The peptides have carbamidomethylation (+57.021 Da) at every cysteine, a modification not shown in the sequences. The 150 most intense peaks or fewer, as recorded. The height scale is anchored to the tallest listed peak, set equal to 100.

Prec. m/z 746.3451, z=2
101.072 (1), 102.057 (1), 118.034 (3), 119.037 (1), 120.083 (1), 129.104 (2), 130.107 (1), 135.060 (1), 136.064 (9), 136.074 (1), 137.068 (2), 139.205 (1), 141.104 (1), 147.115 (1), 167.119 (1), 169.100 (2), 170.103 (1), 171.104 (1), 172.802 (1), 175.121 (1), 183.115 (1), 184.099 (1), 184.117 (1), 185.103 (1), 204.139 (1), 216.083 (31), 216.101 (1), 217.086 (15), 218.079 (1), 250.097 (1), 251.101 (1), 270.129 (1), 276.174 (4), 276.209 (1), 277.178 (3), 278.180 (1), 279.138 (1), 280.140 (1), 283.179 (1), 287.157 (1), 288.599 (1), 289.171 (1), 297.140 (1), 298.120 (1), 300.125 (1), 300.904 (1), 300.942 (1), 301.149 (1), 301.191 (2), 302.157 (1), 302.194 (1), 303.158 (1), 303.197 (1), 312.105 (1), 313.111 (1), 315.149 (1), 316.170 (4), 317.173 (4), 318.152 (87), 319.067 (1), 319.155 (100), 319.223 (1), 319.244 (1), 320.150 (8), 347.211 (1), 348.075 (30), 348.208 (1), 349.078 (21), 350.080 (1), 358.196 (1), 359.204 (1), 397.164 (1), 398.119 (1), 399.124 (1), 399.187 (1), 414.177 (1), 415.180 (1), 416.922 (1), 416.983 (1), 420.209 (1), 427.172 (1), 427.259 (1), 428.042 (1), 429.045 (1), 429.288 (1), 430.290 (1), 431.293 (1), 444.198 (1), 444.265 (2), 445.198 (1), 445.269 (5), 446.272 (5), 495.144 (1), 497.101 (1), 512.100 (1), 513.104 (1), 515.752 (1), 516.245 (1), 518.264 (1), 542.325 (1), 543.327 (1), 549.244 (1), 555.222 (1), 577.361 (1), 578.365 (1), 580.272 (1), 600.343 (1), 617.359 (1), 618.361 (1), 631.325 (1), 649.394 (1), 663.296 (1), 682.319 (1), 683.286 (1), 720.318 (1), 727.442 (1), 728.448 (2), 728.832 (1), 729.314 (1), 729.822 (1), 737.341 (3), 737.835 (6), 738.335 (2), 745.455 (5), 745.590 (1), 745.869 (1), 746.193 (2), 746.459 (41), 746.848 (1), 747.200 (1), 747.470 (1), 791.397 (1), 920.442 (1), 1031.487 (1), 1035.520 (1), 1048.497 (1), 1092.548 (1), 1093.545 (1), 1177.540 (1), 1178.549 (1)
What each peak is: y1 +R = 175.121, y3 +MN = 420.209, y4 +E = 549.244, y5 +N = 663.296, y6 +K = 791.397, y7 +E = 920.442, y8 +Q = 1048.497, y9 +E = 1177.540, y10++ +W = 682.319, b2 +QW = 315.149, y9-H2O++ = 580.272, b2-H2O = 297.140, b2-NH3 = 298.120, b4-NH3 = 555.222, b5-H2O = 683.286, a1 = 101.072, prec-H2O++ = 737.341, prec-NH3++ = 737.835, prec-NH3++ M+1 = 738.335, y9 M+1 = 1178.549
Proposed peptides:
  QWEQEKNEMNR, probability 60%

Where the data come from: Sample conditions: material: bacterial cells; medium: meat simulation medium; time: exponential growth phase. Peptides were generated by digestion with trypsin. The instrument was Q Exactive HF-X, and the fragmentation method was HCD.